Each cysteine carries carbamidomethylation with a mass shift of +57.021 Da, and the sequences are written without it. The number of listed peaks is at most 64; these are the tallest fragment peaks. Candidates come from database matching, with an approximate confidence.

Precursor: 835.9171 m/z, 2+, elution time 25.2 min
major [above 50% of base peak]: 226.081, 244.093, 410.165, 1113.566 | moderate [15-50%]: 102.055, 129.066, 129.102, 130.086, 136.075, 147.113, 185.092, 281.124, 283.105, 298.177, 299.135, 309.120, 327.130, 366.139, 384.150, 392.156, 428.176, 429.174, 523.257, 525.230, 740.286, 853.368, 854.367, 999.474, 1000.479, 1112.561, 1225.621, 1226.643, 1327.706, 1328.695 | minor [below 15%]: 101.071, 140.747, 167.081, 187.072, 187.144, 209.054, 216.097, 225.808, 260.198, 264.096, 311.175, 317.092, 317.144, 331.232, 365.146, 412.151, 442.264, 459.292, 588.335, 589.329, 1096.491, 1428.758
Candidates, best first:
#1 ENTTIID[-18.0106]GAGEEQAIK (confidence 55%)
#2 ENTTIIDGAGE[-18.0106]EQAIK (confidence 20%)
#3 ENT[-18.0106]TIIDGAGEEQAIK (confidence 5%)
#4 none of these (confidence 20%)
The doubt is over which residue is modified.
Neutral mass: 1669.820 Da
Annotation (first sequence): 147.113 (y1), 260.198 (y2), 331.232 (y3), 459.292 (y4), 588.335 (y5), 999.474 (y10), 1112.561 (y11), 244.093 (b2), 129.102 (y1-H2O), 130.086 (y1-NH3), 442.264 (y4-NH3), 226.081 (b2-H2O), 327.130 (b3-H2O), 428.176 (b4-H2O), 102.055 (a1), 216.097 (a2), 317.144 (a3), 283.105 (int. D[-18.0106]GAG), 101.071 (imm(Q)), 1000.479 (y10 13C)

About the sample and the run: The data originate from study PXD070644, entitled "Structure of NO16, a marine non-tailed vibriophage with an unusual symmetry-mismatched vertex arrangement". The study covers Vibrio anguillarum and Elsinorevirus NO16. The study solves the cryo-EM structure of the non-tailed marine vibriophage NO16 and uses proteomics to identify the proteins in the virion. One run is the whole purified virion preparation. The other is a 60 kDa SDS-PAGE band excised to identify contaminants of the purification. Sample conditions: material: SDS-PAGE gel band (60 kDa) of purified phage preparation; extract: in-gel trypsin digestion. The peptides result from digestion with trypsin. MS/MS on Orbitrap Exploris 240, fragmentation by HCD.